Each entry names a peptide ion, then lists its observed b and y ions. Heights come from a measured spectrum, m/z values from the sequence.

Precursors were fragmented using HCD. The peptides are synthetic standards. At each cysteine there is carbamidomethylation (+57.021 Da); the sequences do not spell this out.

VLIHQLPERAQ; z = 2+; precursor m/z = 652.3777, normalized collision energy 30
	147.0764,7 [y1]
	213.1598,29 [b2]
	218.1135,2 [y2]
	326.2438,3 [b3]
	374.2146,5 [y3]
	463.3027,20 [b4]
	489.7594,100 [y8++]
	503.2572,1 [y4]
	543.8246,6 [b9++]
	546.3015,30 [y9++]
	579.3431,6 [b10++]
	591.3613,26 [b5]
	600.3100,73 [y5]
	602.8435,10 [y10++]
	704.4454,19 [b6]
	713.3940,49 [y6]
	841.4526,54 [y7]
	978.5115,27 [y8]
	1091.5956,7 [y9]

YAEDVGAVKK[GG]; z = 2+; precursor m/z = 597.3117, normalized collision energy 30
	235.1077,60 [b2]
	261.1557,19 [y1]
	364.1503,22 [b3]
	389.2507,38 [y2]
	479.1772,30 [b4]
	488.3191,18 [y3]
	559.3562,19 [y4]
	616.3777,100 [y5]
	715.4461,33 [y6]
	830.4730,55 [y7]
	959.5156,45 [y8]
	1030.5527,19 [y9]

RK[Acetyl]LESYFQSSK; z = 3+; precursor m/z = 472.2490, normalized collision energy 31
	147.1128,27 [y1]
	164.1106,4 [b2++]
	234.1448,10 [y2]
	298.6556,3 [y5++]
	321.1768,39 [y3]
	327.2139,29 [b2]
	380.1872,2 [y6++]
	440.2980,58 [b3]
	449.2354,27 [y4]
	569.3406,51 [b4]
	596.3038,100 [y5]
	656.3726,53 [b5]
	759.3672,25 [y6]
	819.4359,31 [b6]
	846.3992,23 [y7]
	966.5043,3 [b7]

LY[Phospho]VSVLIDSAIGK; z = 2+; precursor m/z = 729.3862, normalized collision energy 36
	147.1128,6 [y1]
	204.1343,19 [y2]
	317.2183,16 [y3]
	357.1210,100 [b2]
	388.2554,6 [y4]
	456.1894,19 [b3]
	475.2875,16 [y5]
	543.2214,11 [b4]
	590.3144,19 [y6]
	642.2899,2 [b5]
	703.3985,14 [y7]
	755.3739,4 [b6]
	816.4825,23 [y8]
	915.5510,6 [y9]
	1002.5830,19 [y10]
	1101.6514,12 [y11]
	1344.6810,2 [y12]

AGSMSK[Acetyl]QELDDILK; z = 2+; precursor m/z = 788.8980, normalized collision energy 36
	129.0659,13 [b2]
	147.1128,49 [y1]
	216.0979,100 [b3]
	260.1969,68 [y2]
	347.1384,4 [b4]
	373.2809,31 [y3]
	434.1704,5 [b5]
	488.3079,44 [y4]
	572.3164,4 [y9++]
	603.3348,41 [y5]
	604.2759,4 [b6]
	716.4189,46 [y6]
	732.3345,3 [b7]
	845.4615,52 [y7]
	861.3771,3 [b8]
	973.5201,39 [y8]
	1143.6256,27 [y9]
	1204.5150,2 [b11]
	1230.6576,49 [y10]
	1361.6981,2 [y11]